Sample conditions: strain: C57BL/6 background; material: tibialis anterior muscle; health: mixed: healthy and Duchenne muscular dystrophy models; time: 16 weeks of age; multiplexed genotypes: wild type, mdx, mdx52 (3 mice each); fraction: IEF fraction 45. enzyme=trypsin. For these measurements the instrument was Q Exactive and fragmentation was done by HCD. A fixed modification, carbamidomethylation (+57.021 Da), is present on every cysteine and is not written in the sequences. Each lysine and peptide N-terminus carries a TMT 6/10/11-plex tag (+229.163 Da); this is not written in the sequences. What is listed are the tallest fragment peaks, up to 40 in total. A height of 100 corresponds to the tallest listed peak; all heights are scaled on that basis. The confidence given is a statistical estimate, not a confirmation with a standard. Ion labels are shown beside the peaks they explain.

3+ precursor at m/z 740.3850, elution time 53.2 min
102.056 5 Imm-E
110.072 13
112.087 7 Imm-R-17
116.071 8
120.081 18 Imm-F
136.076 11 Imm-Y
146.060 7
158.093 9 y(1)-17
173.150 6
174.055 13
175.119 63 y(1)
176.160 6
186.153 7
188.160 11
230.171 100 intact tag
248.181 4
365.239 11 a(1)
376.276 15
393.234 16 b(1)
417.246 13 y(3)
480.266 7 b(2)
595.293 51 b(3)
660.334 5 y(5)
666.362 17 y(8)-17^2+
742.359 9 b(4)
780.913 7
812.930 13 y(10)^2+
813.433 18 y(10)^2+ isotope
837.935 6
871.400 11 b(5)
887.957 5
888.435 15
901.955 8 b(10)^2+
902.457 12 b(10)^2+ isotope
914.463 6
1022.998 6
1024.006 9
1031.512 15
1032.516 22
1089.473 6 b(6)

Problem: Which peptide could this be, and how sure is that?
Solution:
1) YSDFEW[+31.9898]LKNELER (confidence 0.90)